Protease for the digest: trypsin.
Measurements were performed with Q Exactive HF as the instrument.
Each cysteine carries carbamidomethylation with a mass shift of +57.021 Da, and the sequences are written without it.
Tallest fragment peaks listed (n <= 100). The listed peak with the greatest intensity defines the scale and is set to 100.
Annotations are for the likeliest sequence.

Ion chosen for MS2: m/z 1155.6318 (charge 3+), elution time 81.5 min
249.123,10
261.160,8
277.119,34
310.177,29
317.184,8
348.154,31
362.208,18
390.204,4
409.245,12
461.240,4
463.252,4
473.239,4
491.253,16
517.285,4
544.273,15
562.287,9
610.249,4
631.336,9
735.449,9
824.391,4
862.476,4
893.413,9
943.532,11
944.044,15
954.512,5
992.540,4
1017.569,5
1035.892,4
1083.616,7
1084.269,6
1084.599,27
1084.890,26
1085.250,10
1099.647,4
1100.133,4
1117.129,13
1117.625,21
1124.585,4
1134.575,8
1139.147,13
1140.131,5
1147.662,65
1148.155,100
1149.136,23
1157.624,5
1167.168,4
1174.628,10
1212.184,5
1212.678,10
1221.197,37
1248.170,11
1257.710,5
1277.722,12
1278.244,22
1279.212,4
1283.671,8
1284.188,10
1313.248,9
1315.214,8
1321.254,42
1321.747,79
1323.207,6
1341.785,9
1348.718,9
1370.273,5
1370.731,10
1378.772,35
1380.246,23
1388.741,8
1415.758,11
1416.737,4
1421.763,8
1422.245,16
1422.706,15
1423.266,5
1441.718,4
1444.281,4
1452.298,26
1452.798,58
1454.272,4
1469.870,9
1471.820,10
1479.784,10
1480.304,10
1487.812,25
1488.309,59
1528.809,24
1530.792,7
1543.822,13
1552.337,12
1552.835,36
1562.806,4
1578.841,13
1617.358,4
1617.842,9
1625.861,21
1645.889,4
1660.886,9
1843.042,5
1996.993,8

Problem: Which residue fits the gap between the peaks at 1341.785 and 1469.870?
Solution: The spacing of 128.085 matches lysine (K), whose residue mass is 128.095.

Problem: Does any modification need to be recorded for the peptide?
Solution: Modifications to report: none.

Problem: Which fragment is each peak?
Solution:
mz,ion
310.177,y2 +YK
409.245,y3 +V
862.476,y7
1341.785,y11
1469.870,y12 +K
735.449,y12²⁺
1843.042,y15 +PFE
1147.662,y19²⁺
1221.197,y20²⁺ +F
1277.722,y21²⁺ +I
1321.254,y22²⁺ +S
1378.772,y23²⁺ +D
1452.298,y24²⁺ +F
1487.812,y25²⁺ +A
1552.337,y26²⁺ +E
1625.861,y27²⁺ +F
362.208,b3 +TLF
491.253,b4 +E
562.287,b5 +A
824.391,b7 +FD
1528.809,b26²⁺
1139.147,y19-NH3²⁺
1212.184,y20-H2O²⁺
1212.678,y20-NH3²⁺
1370.273,y23-NH3²⁺
1543.822,y26-NH3²⁺
1617.358,y27-NH3²⁺
473.239,b4-H2O
544.273,b5-H2O
893.413,b8-H2O
348.154,internal FEA
390.204,internal LFE
461.240,internal LFEA
1148.155,y19²⁺ 13C
1321.747,y22²⁺ 13C
1452.798,y24²⁺ 13C
1488.309,y25²⁺ 13C
1552.835,y26²⁺ 13C

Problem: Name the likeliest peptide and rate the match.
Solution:
  TLFEAFDSIFPPTRPFEKPLRLPLQDVYK: very likely, 90%

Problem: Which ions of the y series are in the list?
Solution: y2, y3, y7, y11, y12, y15, y19, y20, y21, y22, y23, y24, y25, y26 and y27.

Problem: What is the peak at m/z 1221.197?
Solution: The identity of the m/z 1221.197 peak is y20²⁺: the last 20 residues (FPPTRPFEKPLRLPLQDVYK), charge 2+.

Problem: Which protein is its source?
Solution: Elongation factor 1-alpha (DPMN_070061, A0A9D3Z4Q3), residues 227 to 255; it is shared, with other genes numbering 2.

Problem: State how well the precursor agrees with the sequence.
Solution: The theoretical value, m/z 1155.6254, yields a relative error of +5.5 ppm.